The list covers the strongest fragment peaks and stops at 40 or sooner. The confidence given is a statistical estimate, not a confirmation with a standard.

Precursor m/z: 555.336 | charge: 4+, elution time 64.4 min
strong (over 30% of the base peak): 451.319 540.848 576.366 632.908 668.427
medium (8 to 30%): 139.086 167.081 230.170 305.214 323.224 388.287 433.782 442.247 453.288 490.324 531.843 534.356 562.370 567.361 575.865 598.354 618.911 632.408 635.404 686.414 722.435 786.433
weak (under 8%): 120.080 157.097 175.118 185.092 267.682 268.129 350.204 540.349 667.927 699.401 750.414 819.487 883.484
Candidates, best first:
1) [+304.2071]-K[+304.2071]EITALAPSTM[+15.9949]K[+304.2071] | 99%
Mods: a TMTpro tag on the N-terminus, a TMTpro tag on K1, oxidation on M11 and a TMTpro tag on K12
Theoretical neutral mass: 2217.3224 Da
Explained intensity: 76%
Peptide ends: one end was not made by the enzyme
Residues the ladder does not order: K1-E2
Fragment assignments:
ion	m/z
internal PS-CO	157.097
internal PS-H2O	167.081
internal PS	185.092
tag ion	305.214
y3++	350.204
b2++	433.782
y5++	442.247
y1+	451.319
b3++	490.324
b4-H2O++	531.843
y2-CH4SO+	534.356
b4++	540.848
b5-H2O++	567.361
b5++	576.366
y2+	598.354
b6++	632.908
y3-CH4SO+	635.404
b7++	668.427
y3+	699.401
y4-CH4SO+	722.435
y4+	786.433
y5-CH4SO+	819.487
y5+	883.484

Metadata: Origin (species): Homo sapiens. Digested with trypsin. MS/MS on Orbitrap Exploris 480, fragmentation by HCD.